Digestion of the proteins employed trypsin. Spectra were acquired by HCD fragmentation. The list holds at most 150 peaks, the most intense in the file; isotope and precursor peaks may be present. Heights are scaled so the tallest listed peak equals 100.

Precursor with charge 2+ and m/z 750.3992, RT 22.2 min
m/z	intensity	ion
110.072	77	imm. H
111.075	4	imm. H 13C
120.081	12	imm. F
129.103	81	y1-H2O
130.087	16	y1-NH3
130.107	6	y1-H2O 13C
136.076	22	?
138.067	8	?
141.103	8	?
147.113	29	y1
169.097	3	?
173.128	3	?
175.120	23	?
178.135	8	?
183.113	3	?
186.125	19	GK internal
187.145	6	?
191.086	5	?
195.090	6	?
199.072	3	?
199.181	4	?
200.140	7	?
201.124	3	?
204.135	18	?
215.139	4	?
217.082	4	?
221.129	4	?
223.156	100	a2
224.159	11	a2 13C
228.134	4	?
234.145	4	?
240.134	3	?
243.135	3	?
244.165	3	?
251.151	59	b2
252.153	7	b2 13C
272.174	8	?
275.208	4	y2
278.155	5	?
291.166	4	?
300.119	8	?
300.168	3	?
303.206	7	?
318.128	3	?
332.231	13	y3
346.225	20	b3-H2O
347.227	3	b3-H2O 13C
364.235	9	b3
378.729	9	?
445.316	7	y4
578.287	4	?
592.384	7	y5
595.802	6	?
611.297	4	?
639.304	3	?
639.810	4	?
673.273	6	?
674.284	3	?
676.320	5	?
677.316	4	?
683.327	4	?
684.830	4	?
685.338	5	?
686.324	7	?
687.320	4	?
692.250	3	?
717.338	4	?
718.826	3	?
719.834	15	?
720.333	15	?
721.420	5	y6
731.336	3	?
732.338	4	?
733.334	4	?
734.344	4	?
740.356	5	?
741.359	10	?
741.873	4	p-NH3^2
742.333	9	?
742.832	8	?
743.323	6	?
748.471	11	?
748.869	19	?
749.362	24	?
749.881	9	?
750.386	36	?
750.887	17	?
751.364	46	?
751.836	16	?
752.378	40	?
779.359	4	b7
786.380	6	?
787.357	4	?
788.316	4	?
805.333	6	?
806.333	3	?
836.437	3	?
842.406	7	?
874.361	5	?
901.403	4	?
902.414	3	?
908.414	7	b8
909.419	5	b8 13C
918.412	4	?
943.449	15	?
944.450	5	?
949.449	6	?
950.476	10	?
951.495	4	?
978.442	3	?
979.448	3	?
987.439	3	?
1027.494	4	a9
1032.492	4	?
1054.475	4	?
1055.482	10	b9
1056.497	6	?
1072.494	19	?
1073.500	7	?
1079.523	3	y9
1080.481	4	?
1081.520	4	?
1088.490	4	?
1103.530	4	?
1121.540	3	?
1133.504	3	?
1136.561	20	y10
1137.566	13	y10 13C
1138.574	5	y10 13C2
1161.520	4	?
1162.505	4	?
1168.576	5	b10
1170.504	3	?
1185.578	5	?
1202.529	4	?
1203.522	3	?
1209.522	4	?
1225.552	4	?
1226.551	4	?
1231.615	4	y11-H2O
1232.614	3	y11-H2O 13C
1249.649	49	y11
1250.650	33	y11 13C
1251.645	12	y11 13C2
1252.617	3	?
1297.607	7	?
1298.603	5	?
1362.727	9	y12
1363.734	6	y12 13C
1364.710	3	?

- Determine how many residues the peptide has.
  It contains 13 residues.

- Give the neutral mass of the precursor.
  Neutral mass: 1498.784 Da; formula: (m/z − 1.00728) × 2.

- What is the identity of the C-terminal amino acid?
  Lysine [K].

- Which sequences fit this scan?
  - HIIGENDEFIGKK: 99%

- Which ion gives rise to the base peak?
  At m/z 223.156: a2, corresponding to the first 2 residues (HI), charge 1+, minus CO.

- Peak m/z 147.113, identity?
  m/z 147.113 is assigned as y1, that is, the last residue (K), charge 1+.